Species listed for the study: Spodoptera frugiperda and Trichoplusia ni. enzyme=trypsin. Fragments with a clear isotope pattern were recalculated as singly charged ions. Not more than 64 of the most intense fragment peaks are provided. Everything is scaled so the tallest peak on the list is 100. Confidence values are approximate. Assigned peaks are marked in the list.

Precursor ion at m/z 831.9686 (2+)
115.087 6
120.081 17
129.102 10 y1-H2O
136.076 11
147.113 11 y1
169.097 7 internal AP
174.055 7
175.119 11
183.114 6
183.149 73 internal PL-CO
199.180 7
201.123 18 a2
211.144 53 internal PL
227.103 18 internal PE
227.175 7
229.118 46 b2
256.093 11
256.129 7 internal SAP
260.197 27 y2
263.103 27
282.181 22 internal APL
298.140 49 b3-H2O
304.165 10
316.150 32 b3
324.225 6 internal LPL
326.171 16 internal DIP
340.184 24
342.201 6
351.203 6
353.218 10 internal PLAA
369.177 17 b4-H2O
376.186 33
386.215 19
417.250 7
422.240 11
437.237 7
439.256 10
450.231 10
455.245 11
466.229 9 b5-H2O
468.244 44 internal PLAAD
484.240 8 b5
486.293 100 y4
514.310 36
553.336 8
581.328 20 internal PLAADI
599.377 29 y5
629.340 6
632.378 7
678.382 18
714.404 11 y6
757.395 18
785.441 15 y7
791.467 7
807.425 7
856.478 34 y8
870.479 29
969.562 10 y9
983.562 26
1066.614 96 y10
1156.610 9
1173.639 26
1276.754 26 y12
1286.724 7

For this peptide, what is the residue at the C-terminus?
K = lysine.

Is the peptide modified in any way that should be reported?
No.

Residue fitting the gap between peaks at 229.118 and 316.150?
The gap amounts to 87.032; the matching residue is serine (S) at residue mass 87.032.

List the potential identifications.
IDSAPLPLAADIPEIK
Reliability: 99%
Other candidates: none found

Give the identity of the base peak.
m/z 486.293 represents y4, namely the last 4 residues (PEIK), charge 1+.

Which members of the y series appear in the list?
y1, y2, y4, y5, y6, y7, y8, y9, y10 and y12.

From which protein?
40S ribosomal protein S5 (LOC118262300, A0A2H1VL06, Spodoptera frugiperda), residues 18 to 33 (shared; other genes: 2).